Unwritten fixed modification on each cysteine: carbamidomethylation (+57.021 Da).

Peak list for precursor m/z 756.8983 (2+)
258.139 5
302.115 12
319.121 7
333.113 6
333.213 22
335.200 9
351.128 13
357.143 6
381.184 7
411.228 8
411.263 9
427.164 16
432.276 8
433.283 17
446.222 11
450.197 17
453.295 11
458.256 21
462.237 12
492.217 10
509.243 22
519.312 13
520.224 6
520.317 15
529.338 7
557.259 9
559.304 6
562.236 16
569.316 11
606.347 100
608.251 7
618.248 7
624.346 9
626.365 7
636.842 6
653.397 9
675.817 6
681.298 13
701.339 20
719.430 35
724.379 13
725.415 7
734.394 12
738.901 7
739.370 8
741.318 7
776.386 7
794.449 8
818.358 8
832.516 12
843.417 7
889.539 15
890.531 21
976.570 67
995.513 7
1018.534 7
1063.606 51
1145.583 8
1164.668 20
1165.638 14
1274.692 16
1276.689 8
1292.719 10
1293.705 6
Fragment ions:
| m/z | ion |
|---|---|
| 333.213 | y3 +SVK |
| 432.276 | y4 +V |
| 519.312 | y5 +S |
| 606.347 | y6 +S |
| 719.430 | y7 +I |
| 832.516 | y8 +L |
| 889.539 | y9 +G |
| 976.570 | y10 +S |
| 1063.606 | y11 +S |
| 1164.668 | y12 +T |
| 1292.719 | y13 +Q |
| 450.197 | b4 |
| 1274.692 | y13-H2O |
Proposed sequence: GYQTSSGLISSVSVK
ID confidence: confident
Calculated monoisotopic mass: 1511.7831 Da | Precursor error: -0.7 ppm | Share of listed intensity explained: 43% | Protein match: P2X purinoceptor 1 (P2RX1, P51575) | Protein positions: 54-68 | Taxon: Homo sapiens | Measured neutral mass: 1511.782 Da | Residues the ladder does not order: G1-Y2, S13-K15

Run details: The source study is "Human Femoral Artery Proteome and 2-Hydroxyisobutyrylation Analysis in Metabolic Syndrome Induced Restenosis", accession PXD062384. Sample organism: Homo sapiens. The proteins had been digested by trypsin. For these measurements the instrument was timsTOF Pro. Multiply charged fragments may be listed at their singly charged m/z, since the data were charge-deconvoluted.